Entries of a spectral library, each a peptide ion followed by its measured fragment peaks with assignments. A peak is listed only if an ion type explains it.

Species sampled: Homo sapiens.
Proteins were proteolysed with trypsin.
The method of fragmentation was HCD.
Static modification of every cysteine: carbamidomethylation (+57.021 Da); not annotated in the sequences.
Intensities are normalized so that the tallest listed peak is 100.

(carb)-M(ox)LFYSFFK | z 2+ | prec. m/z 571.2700
  120.081/68 imm(F)
  129.102/28 y1-H2O
  130.086/21 y1-NH3
  136.076/22 imm(Y)
  147.113/34 y1
  163.053/17 a1
  191.048/100 b1
  207.113/7 SF-CO internal
  233.091/5 YS-H2O internal
  233.165/13 LF-CO internal
  235.107/13 SF internal
  240.133/8 b2-CH4SO
  251.102/8 YS internal
  261.159/11 LF internal
  267.148/7 FF-CO internal
  276.170/10 y2-H2O
  283.144/10 FY-CO internal
  294.181/57 y2
  295.144/6 FF internal
  304.132/25 b2
  311.138/6 FY internal
  380.160/34 FYS-H2O internal
  398.169/17 FYS internal
  441.250/30 y3
  528.282/45 y4
  673.332/8 y5-H2O
  691.344/78 y5
  838.412/35 y6
  951.495/27 y7
Conf.: 0.99

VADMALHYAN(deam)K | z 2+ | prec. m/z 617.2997
  129.102/77 y1-H2O
  130.086/44 y1-NH3
  136.076/42 imm(Y)
  143.118/84 a2
  147.113/63 y1
  171.113/74 b2
  185.128/16 AL internal
  219.080/14 DM-CO internal
  223.155/24 LH-CO internal
  247.074/15 DM internal
  251.150/36 LH internal
  262.140/28 y2
  286.139/100 b3
  301.129/27 HY internal
  318.112/37 ADM internal
  322.188/22 ALH internal
  333.176/24 y3
  389.146/24 ADMA internal
  414.213/14 LHY internal
  474.735/22 y8^2
  485.251/18 ALHY internal
  487.193/26 HYAN(deam) internal
  496.240/64 y4
  532.244/23 y9^2
  567.765/36 y10^2
  633.299/91 y5
  738.356/15 b7
  746.382/68 y6
  817.420/80 y7
  948.462/52 y8
  1063.485/98 y9
  1134.526/45 y10
Conf.: 0.99

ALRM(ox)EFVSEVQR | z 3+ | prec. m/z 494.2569
  101.071/5 imm(Q)
  102.055/6 imm(E)
  112.087/5 imm(R-NH3)
  120.081/64 imm(F)
  157.133/13 a2
  158.092/6 y1-NH3
  175.119/32 y1
  185.128/4 b2
  187.108/3 VS internal
  189.087/10 SE-CO internal
  217.081/14 SE internal
  228.134/7 VQ internal
  286.150/17 y2-NH3
  303.176/9 y2
  316.149/6 VSE internal
  341.227/7 b3
  385.217/5 y3-NH3
  402.245/34 y3
  433.183/4 RM(ox)E internal
  488.262/6 b4
  513.276/3 y4-H2O
  531.287/15 y4
  546.271/5 LRM(ox)E internal
  553.311/21 b5-CH4SO
  589.311/9 a5
  600.305/4 y5-H2O
  601.292/4 y5-NH3
  617.306/36 b5
  618.317/100 y5
  700.374/17 b6-CH4SO
  717.385/20 y6
  736.384/6 a6
  764.374/21 b6
Conf.: 0.99

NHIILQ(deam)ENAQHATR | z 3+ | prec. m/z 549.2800
  158.092/10 y1-NH3
  175.119/44 y1
  199.180/38 II-CO internal
  209.103/8 HA internal
  215.139/9 LQ(deam)-CO internal
  223.156/10 HI-CO internal
  227.175/24 II internal
  235.082/73 b2-NH3
  242.634/14 y4^2
  243.133/14 LQ(deam) internal
  251.149/9 HI internal
  252.109/100 b2
  276.167/13 y2
  347.206/32 y3
  348.166/15 b3-NH3
  365.192/45 b3
  461.249/8 b4-NH3
  478.279/20 b4
  484.262/60 y4
  519.238/9 y9-H2O^2
  528.245/11 y9^2
  543.607/11 p-NH3^3
  576.277/11 y10-NH3^2
  584.788/20 y10^2
  595.296/8 y5-NH3
  612.316/32 y5
  641.334/16 y11^2
  683.359/26 y6
  720.410/10 b6
  797.398/30 y7
  849.448/9 b7
  926.443/21 y8
  1055.484/30 y9
  1168.566/22 y10
Conf.: 0.90